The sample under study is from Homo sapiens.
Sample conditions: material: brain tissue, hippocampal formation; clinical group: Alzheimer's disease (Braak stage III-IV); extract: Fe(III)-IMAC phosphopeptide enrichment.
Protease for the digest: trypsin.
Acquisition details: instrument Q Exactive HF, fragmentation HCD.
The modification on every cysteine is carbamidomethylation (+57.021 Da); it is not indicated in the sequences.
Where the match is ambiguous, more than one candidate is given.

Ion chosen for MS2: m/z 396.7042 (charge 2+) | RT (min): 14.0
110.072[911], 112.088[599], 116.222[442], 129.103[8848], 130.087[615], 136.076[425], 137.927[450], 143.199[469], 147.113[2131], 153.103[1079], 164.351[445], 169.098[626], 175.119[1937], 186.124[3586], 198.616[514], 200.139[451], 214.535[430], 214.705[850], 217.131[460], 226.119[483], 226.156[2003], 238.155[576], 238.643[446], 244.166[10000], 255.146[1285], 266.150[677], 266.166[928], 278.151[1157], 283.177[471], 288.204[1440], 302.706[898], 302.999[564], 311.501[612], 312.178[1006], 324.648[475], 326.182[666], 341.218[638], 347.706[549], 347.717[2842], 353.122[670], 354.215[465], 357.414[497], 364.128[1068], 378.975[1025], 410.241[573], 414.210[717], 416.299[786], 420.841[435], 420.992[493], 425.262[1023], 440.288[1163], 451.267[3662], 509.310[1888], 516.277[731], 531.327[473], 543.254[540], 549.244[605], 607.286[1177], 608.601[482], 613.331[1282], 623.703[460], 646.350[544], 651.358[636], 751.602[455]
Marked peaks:
y2 244.166
y1-18 129.103
b5-98 451.267
b2 186.124
p-98^2 347.717
y1 147.113
y2-18 226.156
y5-98 509.310
b3-98 255.146
y5 607.286
y4 440.288
int S[Phospho]PV 364.128
b3 353.122
b2-17 169.098
y1-17 130.087
b5 549.244
Best candidate: GKS[Phospho]PVPK (0.95)
Molecular formula: C32H58N9O12P
Bond coverage: 4 of 6
Neutral mass: 791.394 Da
Order taken from the database: G1-K2, P4-V5